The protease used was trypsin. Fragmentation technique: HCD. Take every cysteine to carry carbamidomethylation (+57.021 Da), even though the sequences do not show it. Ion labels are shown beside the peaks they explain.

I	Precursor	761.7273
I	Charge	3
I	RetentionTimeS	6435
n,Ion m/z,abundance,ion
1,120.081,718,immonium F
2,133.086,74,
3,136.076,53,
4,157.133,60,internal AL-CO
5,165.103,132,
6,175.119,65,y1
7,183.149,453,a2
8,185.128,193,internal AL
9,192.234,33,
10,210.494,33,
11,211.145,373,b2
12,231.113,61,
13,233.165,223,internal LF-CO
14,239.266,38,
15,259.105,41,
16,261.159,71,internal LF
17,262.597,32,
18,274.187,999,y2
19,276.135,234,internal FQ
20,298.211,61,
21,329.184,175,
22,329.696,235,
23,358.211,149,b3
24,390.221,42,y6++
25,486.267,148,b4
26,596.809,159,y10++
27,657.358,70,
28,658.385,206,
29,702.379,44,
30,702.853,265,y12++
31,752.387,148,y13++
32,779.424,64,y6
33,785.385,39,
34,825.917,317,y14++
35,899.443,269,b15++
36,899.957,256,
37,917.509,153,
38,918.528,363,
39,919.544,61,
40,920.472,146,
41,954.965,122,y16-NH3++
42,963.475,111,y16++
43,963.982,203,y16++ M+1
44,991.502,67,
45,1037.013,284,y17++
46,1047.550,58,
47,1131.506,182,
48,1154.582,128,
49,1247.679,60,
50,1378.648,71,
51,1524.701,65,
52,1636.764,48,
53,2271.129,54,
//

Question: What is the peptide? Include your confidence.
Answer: {"PLFQFFVPDALNDRHPDVR": "99%"}

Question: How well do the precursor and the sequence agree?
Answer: The computed m/z is 761.7272; the error is therefore +0.2 ppm.

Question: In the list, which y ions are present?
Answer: y1, y2, y6, y10, y12, y13, y14, y16 and y17.